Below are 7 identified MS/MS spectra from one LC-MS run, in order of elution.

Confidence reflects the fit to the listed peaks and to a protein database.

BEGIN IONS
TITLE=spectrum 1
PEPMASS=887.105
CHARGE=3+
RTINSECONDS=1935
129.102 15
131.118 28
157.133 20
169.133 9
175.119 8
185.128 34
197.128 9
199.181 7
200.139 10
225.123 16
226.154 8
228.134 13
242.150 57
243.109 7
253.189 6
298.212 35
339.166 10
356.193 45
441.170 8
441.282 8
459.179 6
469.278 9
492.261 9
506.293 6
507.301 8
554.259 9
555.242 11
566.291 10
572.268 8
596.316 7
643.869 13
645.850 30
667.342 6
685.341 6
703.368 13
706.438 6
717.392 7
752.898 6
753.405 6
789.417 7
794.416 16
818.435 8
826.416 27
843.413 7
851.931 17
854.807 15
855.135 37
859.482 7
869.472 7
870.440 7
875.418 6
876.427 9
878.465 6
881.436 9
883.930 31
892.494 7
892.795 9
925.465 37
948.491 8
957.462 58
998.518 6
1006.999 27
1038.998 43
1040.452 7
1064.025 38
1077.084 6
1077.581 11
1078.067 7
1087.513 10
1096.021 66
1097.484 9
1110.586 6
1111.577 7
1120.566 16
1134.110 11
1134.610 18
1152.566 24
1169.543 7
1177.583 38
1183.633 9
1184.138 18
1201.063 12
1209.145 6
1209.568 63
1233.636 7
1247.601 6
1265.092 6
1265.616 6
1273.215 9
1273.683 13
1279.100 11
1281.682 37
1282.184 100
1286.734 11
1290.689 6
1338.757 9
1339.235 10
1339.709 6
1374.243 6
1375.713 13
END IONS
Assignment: LQNLNYFDM[Oxidation]VDVAQVGSTRPGYR (prob. 99%)
Intensity explained: 48%
Cleavages seen: 13 of 22
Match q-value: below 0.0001
Taxon: Akkermansia muciniphila
Identified fragments: y19^2+ (1096.021), y21^2+ (1209.568), y17^2+ (957.462), b2 (242.150), b3 (356.193), y18^2+ (1038.998), y21-CH4SO^2+ (1177.583), y17-CH4SO^2+ (925.465), y16^2+ (883.930), y12^2+ (645.850), y18-CH4SO^2+ (1006.999), y15^2+ (826.416), y20^2+ (1152.566), y16-CH4SO^2+ (851.931), y15-CH4SO^2+ (794.416), b2-NH3 (225.123), y20-CH4SO^2+ (1120.566), y13^2+ (703.368), y21-NH3^2+ (1201.063), y19-NH3^2+ (1087.513), b5-NH3 (566.291), b3-NH3 (339.166), y4 (492.261), precursor-NH3^3+ (881.436), b7-NH3 (876.427), b4 (469.278), y1 (175.119), a4 (441.282), y7-H2O (818.435), y11^2+ (596.316), y22-NH3^2+ (1265.092), y12 (1290.689), y14^2+ iso1 (753.405), y14^2+ (752.898), y16-NH3^2+ (875.418)

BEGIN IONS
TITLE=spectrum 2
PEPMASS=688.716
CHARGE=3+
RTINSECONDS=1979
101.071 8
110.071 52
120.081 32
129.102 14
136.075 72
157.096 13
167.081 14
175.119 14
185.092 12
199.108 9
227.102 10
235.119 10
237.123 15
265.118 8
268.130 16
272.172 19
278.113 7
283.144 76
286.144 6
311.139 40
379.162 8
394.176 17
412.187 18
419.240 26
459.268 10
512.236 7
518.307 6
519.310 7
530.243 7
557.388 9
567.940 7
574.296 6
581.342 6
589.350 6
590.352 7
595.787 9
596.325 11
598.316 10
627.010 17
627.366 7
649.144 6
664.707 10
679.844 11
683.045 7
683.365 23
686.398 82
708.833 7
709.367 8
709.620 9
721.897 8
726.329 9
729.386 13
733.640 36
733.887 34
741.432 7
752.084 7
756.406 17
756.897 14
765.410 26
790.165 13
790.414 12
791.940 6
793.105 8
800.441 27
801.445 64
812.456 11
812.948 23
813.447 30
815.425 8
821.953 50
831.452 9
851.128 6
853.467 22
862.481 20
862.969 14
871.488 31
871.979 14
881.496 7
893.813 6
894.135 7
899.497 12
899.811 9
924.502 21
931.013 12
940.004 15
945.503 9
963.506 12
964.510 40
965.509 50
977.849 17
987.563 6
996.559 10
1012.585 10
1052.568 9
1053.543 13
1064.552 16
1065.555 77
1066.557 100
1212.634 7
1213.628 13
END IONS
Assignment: ERTQLLASLQAGLSHAAAAR (prob. 90%)
Intensity explained: 13%
Cleavages seen: 10 of 19
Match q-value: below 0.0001
Taxon: Akkermansia muciniphila
Identified fragments: immonium H (110.071), y7 (683.365), y9 (853.467), y10 (924.502), y1 (175.119), b8 (899.497), y6 (596.325), b7 (812.456), b9 (1012.585), y5 (459.268), y11 (1052.568), b19^2+ (945.503), immonium Q (101.071), b6 (741.432), precursor-NH3^3+ (683.045), b8-H2O (881.496)
Further peaks fit a co-eluting peptide: YFTYNPAVFPR/2 at m/z 687.85, with y2 (272.172), b2 (311.139), b3 (412.187), y3 (419.240), y4 (518.307), y5 (589.350), y6 (686.398), y7 (800.441), y8 (963.506), y9 (1064.552)

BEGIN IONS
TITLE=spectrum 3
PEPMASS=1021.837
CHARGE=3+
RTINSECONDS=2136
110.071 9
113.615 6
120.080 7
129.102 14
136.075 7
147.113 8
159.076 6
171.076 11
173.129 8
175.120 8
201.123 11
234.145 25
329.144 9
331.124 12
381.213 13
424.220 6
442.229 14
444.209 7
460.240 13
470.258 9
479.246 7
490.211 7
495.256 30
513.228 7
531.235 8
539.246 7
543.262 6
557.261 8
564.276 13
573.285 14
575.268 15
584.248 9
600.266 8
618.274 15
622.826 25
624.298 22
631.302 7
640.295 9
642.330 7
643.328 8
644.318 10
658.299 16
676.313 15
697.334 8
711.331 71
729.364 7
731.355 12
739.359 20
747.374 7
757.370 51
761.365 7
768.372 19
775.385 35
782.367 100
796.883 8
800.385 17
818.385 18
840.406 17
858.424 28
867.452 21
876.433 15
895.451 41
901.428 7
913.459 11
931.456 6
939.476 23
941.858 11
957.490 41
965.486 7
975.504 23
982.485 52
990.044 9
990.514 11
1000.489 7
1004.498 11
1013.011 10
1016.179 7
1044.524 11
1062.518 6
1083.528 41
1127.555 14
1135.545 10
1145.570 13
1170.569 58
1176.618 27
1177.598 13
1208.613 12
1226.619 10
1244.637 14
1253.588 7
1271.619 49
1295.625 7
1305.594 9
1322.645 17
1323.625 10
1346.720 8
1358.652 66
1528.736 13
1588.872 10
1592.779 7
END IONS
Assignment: TGTSLDTVTVSTVSDAGLSTSTSIASENFSK (prob. 99%)
Intensity explained: 62%
Cleavages seen: 25 of 30
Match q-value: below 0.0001
Taxon: Akkermansia muciniphila
Identified fragments: y7 (782.367), y6 (711.331), y13 (1358.652), y11 (1170.569), y9 (982.485), b8-H2O (757.370), y12 (1271.619), y10 (1083.528), y8 (895.451), b10-H2O (957.490), b8 (775.385), y4 (495.256), b9-H2O (858.424), y2 (234.145), b10 (975.504), y5 (624.298), y16^2+ (800.385), b7-H2O (658.299), b6 (575.268), b7 (676.313), b9 (876.433), y1-H2O (129.102), b5-H2O (442.229), b13-H2O (1244.637), y3 (381.213), b12-H2O (1145.570), y15 (1528.736), b5 (460.240), int SEN (331.124), int SL (201.123), b11-H2O (1044.524), b4-H2O (329.144), y1 (147.113), int SL-CO (173.129), b6-H2O (557.261), y12-H2O (1253.588), immonium F (120.080), b17 (1592.779), y18^2+ (901.428), b11 (1062.518), b2 (159.076)

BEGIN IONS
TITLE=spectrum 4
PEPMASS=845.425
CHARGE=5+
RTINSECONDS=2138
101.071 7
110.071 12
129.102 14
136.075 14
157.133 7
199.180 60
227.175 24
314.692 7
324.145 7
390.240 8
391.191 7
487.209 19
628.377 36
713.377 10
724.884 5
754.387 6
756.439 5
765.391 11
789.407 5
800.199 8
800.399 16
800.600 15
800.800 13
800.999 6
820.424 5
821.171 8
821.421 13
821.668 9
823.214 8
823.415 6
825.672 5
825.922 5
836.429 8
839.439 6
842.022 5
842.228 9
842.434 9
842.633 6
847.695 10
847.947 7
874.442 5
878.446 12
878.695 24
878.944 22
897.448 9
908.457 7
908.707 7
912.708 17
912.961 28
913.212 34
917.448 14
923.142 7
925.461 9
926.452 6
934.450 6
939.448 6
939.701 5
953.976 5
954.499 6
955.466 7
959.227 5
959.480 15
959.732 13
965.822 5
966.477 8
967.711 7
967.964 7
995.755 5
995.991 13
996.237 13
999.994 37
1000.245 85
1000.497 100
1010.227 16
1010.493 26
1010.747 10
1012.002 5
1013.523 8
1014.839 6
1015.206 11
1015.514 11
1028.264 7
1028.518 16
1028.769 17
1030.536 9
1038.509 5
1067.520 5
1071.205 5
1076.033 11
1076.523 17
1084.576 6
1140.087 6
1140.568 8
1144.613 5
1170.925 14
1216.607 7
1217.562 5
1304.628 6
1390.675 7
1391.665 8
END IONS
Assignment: LIYWHPDQKFELFNLKEDISEEHNLAEQQPERVK (prob. 90%)
Intensity explained: 31%
Cleavages seen: 15 of 33
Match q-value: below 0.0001
Taxon: Akkermansia muciniphila
Identified fragments: a2 (199.180), y5 (628.377), b2 (227.175), int YWH (487.209), y32^5+ iso1 (800.399), y32^5+ iso2 (800.600), y29^3+ (1170.925), immonium Y (136.075), y1-H2O (129.102), y32^5+ iso3 (800.800), immonium H (110.071), y18^2+ (1076.033), b5 (713.377), precursor-NH3^5+ iso2 (842.434), b7 (925.461), y15^2+ (897.448), precursor-NH3^5+ iso1 (842.228), b3 (390.240), y32^5+ (800.199), immonium Q (101.071), y30^3+ (1216.607), y5^2+ (314.692), y9 (1084.576), y25^3+ (1014.839), precursor-NH3^5+ iso3 (842.633), y16^2+ (953.976), y12^2+ (724.884), precursor-NH3^5+ (842.022), y6 (756.439), y13^2+ (789.407), y18-NH3^2+ (1067.520), y24^3+ (965.822)

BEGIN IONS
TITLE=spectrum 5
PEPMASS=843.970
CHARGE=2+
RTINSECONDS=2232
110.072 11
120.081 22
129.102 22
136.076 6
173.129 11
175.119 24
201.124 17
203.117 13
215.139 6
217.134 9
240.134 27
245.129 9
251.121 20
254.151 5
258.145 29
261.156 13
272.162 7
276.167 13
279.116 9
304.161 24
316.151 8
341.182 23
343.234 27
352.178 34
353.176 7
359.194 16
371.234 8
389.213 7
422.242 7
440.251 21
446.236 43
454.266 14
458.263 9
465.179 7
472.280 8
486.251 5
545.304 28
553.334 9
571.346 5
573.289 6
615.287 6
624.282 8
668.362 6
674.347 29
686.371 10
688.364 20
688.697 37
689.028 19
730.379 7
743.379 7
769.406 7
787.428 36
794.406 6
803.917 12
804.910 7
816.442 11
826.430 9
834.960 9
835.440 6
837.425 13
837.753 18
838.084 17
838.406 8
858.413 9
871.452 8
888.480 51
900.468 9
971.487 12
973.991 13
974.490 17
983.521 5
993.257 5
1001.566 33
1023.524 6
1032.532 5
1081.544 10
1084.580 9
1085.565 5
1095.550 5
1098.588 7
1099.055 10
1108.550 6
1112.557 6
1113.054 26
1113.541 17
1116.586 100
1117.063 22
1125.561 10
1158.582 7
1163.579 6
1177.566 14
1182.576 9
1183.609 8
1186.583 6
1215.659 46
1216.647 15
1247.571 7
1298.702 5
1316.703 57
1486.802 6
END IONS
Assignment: ISGLTVDLTLEVGQGGK (prob. 99%)
Intensity explained: 48%
Cleavages seen: 13 of 16
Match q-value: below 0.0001
Taxon: Akkermansia muciniphila
Identified fragments: y11 (1116.586), y13 (1316.703), y9 (888.480), y12 (1215.659), y5 (446.236), y8 (787.428), y10 (1001.566), b3 (258.145), y7 (674.347), y6 (545.304), b3-H2O (240.134), a4 (343.234), y1-H2O (129.102), b2 (201.124), int SGLT (359.194), b5-H2O (454.266), y3 (261.156), a2 (173.129), b7 (686.371), precursor-H2O^2+ (834.960), b6-H2O (553.334), b5 (472.280), int TVD (316.151), y9-NH3 (871.452), b4 (371.234), int GLT (272.162), y11-H2O (1098.588), y4 (389.213), int LT (215.139), b7-H2O (668.362), y15 (1486.802), int GLT-H2O (254.151), b6 (571.346)

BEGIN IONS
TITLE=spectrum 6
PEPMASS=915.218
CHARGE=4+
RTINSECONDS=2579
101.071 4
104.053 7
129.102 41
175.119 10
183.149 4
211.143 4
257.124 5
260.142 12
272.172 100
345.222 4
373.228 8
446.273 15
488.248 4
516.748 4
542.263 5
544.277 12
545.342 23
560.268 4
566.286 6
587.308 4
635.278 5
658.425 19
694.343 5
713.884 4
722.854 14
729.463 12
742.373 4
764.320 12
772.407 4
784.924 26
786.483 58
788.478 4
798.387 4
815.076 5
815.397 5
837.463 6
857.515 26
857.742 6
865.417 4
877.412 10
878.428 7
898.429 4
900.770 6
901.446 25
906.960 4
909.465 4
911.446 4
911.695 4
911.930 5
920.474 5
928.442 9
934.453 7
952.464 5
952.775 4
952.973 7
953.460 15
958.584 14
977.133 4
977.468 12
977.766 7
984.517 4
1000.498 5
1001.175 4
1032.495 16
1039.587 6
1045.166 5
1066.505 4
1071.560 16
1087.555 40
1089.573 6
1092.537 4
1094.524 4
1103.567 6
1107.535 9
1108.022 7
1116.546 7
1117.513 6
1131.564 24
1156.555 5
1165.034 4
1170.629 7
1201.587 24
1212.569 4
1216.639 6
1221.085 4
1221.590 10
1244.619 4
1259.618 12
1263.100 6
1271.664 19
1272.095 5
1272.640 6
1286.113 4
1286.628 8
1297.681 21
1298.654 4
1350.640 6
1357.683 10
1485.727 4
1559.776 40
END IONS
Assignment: MKLDYVDIFYAHRHDPETPLEETAGALVTAVR (prob. 99%)
Intensity explained: 30%
Cleavages seen: 18 of 31
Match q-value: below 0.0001
Taxon: Akkermansia muciniphila
Identified fragments: y8 (786.483), y9 (857.515), y5 (545.342), y6 (658.425), y4 (446.273), y10 (958.584), b25^3+ iso1 (977.468), b2 (260.142), y7 (729.463), b20^2+ (1221.590), y1 (175.119), b9-H2O (1107.535), b3 (373.228), immonium M (104.053), b18^2+ (1116.546), b18-NH3^2+ (1108.022), b23^3+ (934.453), b15^2+ (952.973), b22^3+ (900.770), b21^3+ (857.742), b22^2+ (1350.640), y12 (1216.639), b19-NH3^2+ (1156.555), b25^3+ (977.133), b21^2+ (1286.113), b7 (865.417), y3 (345.222), b4 (488.248), b19^2+ (1165.034)
Further peaks fit a co-eluting peptide: NALRVSMEMVQQGVNPLIEEEMAR/3 at m/z 915.46, with y5 (635.278), y6 (764.320), y7 (877.412), b9 (1032.495), b10 (1131.564), y10 (1201.587), b11 (1259.618), y12 (1357.683), y13 (1485.727)

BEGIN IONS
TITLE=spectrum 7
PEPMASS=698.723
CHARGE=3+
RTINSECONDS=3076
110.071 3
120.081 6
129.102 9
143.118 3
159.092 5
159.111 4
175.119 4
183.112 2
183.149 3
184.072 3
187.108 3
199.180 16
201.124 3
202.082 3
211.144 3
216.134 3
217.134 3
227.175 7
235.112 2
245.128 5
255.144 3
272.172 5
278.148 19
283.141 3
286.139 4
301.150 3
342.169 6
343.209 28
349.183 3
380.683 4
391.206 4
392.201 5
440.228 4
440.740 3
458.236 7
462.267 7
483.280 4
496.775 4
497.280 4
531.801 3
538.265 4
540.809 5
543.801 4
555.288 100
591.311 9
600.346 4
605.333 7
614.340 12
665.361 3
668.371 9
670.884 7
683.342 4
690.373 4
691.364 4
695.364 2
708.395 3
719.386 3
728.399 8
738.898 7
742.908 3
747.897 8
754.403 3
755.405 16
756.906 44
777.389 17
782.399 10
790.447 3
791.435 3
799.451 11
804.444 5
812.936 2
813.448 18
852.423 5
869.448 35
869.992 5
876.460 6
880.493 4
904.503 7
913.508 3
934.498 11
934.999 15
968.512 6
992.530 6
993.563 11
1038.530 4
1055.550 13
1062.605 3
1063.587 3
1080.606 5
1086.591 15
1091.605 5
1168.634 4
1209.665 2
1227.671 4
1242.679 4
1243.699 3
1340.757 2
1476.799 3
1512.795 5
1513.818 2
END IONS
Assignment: LLPFFPHGVPLVWELSSR (prob. 99%)
Intensity explained: 21%
Cleavages seen: 11 of 17
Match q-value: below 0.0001
Taxon: Akkermansia muciniphila
Identified fragments: y6 (777.389), a2 (199.180), y9 (1086.591), y16^2+ iso1 (934.999), y16^2+ (934.498), y5 (591.311), y4 (462.267), b2 (227.175), y13^2+ (738.898), immonium F (120.081), y7 (876.460), y2-NH3 (245.128), immonium W (159.092), y9^2+ (543.801), y10-NH3 (1168.634), y1 (175.119), y11 (1242.679), y6-NH3^2+ (380.683), y12^2+ (690.373), y13 (1476.799), immonium H (110.071), y3 (349.183)
Further peaks fit a co-eluting peptide: SKIELHTAISFLDGILSVNSIPDAPR/4 at m/z 699.14, with b2 (216.134), y2 (272.172), y3 (343.209), y4 (458.236), y5 (555.288), y6 (668.371), y7 (755.405), y8 (869.448), b8 (880.493), y9 (968.512), y10 (1055.550), b10 (1080.606), b11 (1227.671), b12 (1340.757), b14 (1512.795)

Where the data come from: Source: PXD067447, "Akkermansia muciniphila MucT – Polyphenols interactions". Organism(s): Akkermansia muciniphila ATCC BAA-835. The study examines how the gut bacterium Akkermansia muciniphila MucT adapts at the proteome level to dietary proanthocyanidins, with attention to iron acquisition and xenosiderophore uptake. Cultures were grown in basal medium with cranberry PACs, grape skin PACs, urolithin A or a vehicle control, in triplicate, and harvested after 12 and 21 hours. Recorded for this sample: strain: MucT (ATCC BAA-835); material: cells; medium: basal medium; treatment: vehicle control; time: 12 h. The protease used was trypsin. How were the spectra acquired? On Orbitrap Exploris 480, using HCD.